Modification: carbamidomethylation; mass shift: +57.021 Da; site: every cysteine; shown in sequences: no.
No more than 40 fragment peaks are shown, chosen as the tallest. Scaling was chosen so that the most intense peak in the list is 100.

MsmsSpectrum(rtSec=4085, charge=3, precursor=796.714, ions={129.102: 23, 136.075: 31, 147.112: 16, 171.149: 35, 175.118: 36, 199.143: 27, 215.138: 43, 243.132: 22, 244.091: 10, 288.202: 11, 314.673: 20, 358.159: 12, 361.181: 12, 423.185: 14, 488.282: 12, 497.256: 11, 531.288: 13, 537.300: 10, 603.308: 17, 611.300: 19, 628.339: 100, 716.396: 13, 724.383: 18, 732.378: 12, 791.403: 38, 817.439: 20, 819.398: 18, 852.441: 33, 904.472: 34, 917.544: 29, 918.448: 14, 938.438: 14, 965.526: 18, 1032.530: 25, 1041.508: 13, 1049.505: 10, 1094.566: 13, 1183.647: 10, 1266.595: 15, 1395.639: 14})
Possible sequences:
1. IEDM[Oxidation]AM[Oxidation]MTHLHEPAVLYNLK [30%]
2. IEDM[Oxidation]AMM[Oxidation]THLHEPAVLYNLK [30%]
3. IEDMAM[Oxidation]M[Oxidation]THLHEPAVLYNLK [25%]
The site of the modification is ambiguous.
Precursor neutral mass: 2387.120 Da
Fragment assignments (first sequence): 129.102 (y1-H2O+), 136.075 (immonium Y), 147.112 (y1+), 215.138 (a2+), 243.132 (b2+), 358.159 (b3+), 537.300 (y4+), 917.544 (y8+), 1183.647 (y10+)
Apparently also in the isolation window: VVESM[Oxidation]QSTLDAEIR, charge 2, m/z 797.39; its peaks: 175.118 (y1+), 199.143 (b2+), 288.202 (y2+), 488.282 (y4+), 603.308 (y5+), 716.396 (y6+), 817.439 (y7+), 904.472 (y8+), 1032.530 (y9+), 1266.595 (y11+), 1395.639 (y12+)

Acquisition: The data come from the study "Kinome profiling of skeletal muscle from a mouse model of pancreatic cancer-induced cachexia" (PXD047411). Taxonomy: Mus musculus. Conditions of this sample: strain: C57BL/6J; material: quadriceps muscle; extract: multiplexed kinase inhibitor bead enrichment. The protease used was trypsin. MS2 spectra: HCD, acquired on Q Exactive HF.